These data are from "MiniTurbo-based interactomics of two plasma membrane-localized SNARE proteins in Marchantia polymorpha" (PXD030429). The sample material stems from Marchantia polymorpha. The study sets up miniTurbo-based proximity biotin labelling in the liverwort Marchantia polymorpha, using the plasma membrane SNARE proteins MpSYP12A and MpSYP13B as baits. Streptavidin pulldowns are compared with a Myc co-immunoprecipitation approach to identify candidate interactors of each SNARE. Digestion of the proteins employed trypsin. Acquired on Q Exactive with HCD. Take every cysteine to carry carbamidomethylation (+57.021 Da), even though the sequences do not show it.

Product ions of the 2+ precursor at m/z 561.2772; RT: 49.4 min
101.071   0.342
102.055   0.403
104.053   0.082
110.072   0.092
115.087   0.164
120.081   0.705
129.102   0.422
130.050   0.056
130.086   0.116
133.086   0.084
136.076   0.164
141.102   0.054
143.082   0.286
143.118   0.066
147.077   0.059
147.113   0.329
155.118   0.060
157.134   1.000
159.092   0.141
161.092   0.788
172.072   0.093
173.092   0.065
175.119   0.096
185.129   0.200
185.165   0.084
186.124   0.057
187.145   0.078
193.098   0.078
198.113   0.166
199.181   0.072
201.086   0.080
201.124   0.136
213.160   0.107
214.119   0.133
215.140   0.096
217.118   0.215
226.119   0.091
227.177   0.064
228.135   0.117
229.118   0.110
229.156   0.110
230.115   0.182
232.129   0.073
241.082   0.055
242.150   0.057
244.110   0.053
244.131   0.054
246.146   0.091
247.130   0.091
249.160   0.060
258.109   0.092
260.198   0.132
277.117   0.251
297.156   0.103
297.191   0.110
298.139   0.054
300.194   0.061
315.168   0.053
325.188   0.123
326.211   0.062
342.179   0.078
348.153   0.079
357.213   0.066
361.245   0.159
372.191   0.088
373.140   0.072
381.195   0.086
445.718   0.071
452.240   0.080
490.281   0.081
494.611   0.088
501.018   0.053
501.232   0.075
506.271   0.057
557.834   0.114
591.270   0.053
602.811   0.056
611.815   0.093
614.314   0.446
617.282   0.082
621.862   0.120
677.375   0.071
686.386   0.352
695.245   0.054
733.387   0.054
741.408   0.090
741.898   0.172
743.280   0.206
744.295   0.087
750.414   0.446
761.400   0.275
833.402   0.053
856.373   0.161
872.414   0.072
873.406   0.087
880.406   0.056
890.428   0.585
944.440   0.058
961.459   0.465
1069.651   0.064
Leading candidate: KDQELFEAAA (0.99)
Mods: none | Calculated monoisotopic mass: 1120.5401 Da | Explained intensity: 33% | Bond coverage: 7 of 9 | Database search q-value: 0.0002 | Order not shown by the fragments: K1-D2
Peak annotations: 101.071 immonium Q, 102.055 immonium E, 120.081 immonium F, 143.082 y2-H2O, 161.092 y2, 214.119 y3-H2O, 226.119 b2-H2O, 232.129 y3, 244.131 b2, 372.191 b3, 381.195 b6(2+), 445.718 b7(2+), 501.232 b4, 614.314 b5, 872.414 b7-H2O, 873.406 b7-NH3, 890.428 b7, 944.440 b8-NH3, 961.459 b8